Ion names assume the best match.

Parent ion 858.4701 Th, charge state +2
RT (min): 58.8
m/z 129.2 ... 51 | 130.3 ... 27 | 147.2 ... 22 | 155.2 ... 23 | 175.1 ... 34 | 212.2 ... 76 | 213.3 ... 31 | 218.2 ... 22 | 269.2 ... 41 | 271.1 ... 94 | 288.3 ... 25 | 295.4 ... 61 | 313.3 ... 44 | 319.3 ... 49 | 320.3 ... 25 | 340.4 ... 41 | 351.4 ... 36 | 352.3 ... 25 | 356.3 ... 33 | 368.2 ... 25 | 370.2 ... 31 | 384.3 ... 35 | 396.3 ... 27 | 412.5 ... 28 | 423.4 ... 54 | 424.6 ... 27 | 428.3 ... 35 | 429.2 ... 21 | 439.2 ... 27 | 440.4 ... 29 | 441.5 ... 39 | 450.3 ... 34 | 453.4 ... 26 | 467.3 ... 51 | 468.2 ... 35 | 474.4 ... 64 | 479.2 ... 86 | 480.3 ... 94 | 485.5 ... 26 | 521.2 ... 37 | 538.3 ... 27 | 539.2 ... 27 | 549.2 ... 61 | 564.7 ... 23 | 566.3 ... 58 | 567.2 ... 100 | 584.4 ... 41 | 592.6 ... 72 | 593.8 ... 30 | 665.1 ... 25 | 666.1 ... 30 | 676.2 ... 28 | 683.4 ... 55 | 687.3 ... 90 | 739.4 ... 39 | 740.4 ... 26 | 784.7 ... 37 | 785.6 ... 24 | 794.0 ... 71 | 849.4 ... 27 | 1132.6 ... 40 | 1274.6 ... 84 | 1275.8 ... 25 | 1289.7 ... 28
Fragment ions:
129.2 → a2
175.1 → y1
271.1 → b3
288.3 → y2
356.3 → a4
384.3 → b4
467.3 → b5-H2O
474.4 → y4
485.5 → b5
567.2 → b6-NH3 or y10++
584.4 → b6
683.4 → b7
849.4 → precursor-H2O++
1132.6 → y10
Candidates:
- VGNLTVVGK[Carbamyl]ESDSVLR | 0.85
- another sequence or form | 0.15
Formula: C72H126N22O26; Error: +2.5 ppm; Bond coverage: 8 of 15; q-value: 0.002; Protein match: Aspartate aminotransferase, cytoplasmic (Got1, P05201); Order not fixed by the main ion series: V1-N3, G8-D12, S13-V14

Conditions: Sample species: Mus musculus. Enzymatic digestion was performed using trypsin. The peptide ions were fragmented by HCD; the mass spectrometer was Orbitrap Fusion Lumos. The fragment scans are low resolution (about ±0.5 m/z).